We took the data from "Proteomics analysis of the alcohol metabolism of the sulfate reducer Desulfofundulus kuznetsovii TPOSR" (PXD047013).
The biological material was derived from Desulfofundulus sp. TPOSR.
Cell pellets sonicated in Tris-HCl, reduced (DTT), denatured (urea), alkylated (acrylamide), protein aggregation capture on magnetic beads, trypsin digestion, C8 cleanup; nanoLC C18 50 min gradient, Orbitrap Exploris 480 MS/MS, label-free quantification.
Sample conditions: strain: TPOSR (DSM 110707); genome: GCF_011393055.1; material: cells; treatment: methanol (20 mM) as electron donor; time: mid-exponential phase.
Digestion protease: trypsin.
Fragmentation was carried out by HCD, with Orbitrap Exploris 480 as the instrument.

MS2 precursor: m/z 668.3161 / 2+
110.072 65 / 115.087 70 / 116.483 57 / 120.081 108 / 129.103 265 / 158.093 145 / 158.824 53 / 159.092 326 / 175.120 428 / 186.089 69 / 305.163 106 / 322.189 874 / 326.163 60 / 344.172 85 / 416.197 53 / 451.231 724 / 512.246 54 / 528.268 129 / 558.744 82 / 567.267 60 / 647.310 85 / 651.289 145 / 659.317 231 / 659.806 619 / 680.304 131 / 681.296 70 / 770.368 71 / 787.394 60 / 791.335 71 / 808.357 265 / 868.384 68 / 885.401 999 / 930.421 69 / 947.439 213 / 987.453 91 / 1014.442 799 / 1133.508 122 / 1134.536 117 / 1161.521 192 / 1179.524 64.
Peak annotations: 120.081 imm. F | 158.093 a3 | 159.092 imm. W | 175.120 y1 | 186.089 b3 | 305.163 y2-NH3 | 322.189 y2 | 451.231 y3 | 528.268 b5 | 567.267 y8-NH3++ | 659.317 precursor-H2O++ | 659.806 precursor-NH3++ | 680.304 y5 | 770.368 b7 | 791.335 y6-NH3 | 808.357 y6 | 868.384 b8-NH3 | 885.401 b8 | 947.439 y7-NH3 | 1014.442 b9 | 1133.508 y8-NH3 | 1161.521 b10
Best match: GGAWRQNDEFR
Conf.: 0.99
Runners-up: n/a
PTMs: none
Calculated mass: 1334.6116 Da
Bond coverage: 7 of 10
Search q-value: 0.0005
Source protein: Formylmethanofuran dehydrogenase, subunit E (SAMN02745219_02682, A0A1M6JRN0)
Residues: 100-110
Precursor neutral mass: 1334.618 Da
Order taken from the database: G1-A3, W4-R5